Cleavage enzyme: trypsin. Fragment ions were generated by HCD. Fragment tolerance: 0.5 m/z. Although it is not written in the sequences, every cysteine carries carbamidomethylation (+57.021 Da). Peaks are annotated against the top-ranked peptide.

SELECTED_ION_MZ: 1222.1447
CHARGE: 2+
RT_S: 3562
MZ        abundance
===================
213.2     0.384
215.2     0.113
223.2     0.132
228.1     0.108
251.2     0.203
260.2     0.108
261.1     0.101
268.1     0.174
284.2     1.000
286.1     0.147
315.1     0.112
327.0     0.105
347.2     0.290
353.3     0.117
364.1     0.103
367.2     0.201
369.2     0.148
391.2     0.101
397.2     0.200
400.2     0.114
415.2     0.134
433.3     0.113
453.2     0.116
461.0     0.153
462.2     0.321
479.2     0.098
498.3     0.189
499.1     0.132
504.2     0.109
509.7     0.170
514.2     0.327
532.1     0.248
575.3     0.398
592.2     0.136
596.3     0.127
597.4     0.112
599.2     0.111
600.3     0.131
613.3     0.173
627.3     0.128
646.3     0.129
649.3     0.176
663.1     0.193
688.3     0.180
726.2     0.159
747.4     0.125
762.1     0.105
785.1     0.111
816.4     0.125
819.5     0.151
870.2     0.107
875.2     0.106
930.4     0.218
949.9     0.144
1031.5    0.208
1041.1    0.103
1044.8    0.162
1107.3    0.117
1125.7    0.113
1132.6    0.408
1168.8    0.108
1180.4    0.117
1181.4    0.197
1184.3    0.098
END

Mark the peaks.
y2	260.2
y3	347.2
y4	462.2
y5	575.3
y6	688.3
y7	816.4
y8	930.4
y9	1031.5
y10	1132.6
y15^2	785.1
b2	213.2
b3	284.2
b4	397.2
b5	498.3
b6-18	627.3
a4	369.2

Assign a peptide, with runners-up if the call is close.
VIALTFDDGPNPATTNQILDSLK (near certain)

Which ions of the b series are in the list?
b2, b3, b4 and b5.

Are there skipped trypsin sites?
There are none.

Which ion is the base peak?
Identity of m/z 284.2: b3 - the first 3 residues (VIA), charge 1+.

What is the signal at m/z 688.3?
The annotation at m/z 688.3 is y6, which stands for the last 6 residues (ILDSLK), charge 1+.